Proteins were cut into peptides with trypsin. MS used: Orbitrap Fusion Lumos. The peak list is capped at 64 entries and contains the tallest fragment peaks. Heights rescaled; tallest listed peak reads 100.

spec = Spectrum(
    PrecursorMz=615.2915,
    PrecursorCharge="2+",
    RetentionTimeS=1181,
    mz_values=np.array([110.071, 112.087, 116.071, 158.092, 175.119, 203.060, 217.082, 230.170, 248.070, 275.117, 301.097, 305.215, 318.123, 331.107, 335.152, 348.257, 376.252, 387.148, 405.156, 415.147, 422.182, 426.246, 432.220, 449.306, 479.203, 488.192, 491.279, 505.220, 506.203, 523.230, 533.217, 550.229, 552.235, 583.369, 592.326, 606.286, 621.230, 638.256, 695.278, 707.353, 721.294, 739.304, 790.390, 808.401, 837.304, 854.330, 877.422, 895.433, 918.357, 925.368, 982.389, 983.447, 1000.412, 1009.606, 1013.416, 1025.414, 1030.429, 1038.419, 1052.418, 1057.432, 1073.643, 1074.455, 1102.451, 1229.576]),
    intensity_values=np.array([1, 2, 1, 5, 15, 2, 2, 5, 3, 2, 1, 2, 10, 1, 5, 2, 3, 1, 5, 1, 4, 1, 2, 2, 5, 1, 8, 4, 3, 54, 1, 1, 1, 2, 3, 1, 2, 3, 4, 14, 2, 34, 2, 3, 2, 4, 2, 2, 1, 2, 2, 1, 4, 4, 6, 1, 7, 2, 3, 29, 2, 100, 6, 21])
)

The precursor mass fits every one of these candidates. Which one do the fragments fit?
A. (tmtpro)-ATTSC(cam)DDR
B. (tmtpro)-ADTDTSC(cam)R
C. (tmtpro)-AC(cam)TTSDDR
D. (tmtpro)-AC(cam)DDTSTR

Best fit: B

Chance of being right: 99%
Peak assignments: 112.087 Imm-R-NH3, 158.092 y1-NH3, 175.119 y1, 217.082 DT internal, 248.070 SC(cam) internal, 305.215 cleaved tag, 318.123 y2-NH3, 335.152 y2, 348.257 a1, 376.252 b1, 405.156 y3-NH3, 422.182 y3, 491.279 b2, 505.220 y4-H2O, 506.203 y4-NH3, 523.230 y4, 592.326 b3, 606.286 p-H2O++, 621.230 y5-NH3, 638.256 y5, 707.353 b4, 721.294 y6-H2O, 739.304 y6, 790.390 b5-H2O, 808.401 b5, 837.304 y7-NH3, 854.330 y7, 877.422 b6-H2O, 895.433 b6, 1229.576 p